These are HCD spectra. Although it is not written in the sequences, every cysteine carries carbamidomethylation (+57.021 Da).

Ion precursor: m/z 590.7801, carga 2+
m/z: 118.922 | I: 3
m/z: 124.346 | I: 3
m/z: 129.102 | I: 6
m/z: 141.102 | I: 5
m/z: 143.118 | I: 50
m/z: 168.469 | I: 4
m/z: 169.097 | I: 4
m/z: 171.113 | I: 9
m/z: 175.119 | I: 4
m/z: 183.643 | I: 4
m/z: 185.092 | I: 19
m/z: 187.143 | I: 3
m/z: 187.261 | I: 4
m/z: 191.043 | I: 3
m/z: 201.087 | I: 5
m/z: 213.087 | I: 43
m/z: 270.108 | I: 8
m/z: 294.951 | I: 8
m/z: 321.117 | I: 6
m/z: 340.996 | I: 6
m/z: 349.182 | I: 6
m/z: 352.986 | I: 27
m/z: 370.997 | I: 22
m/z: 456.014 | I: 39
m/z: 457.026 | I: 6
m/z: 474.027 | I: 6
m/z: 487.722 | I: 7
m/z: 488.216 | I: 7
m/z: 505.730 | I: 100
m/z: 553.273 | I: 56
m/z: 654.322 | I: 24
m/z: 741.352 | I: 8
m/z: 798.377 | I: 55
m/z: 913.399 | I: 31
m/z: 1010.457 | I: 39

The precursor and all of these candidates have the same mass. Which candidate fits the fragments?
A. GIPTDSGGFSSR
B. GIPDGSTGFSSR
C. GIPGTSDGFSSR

The answer is B.

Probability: 90%
Matched peaks: 175.119: y1, 349.182: y3, 553.273: y5, 654.322: y6, 741.352: y7, 798.377: y8, 913.399: y9, 1010.457: y10, 505.730: y10²⁺, 171.113: b2, 143.118: a2, 185.092: int. PD-CO, 213.087: int. PD, 270.108: int. PDG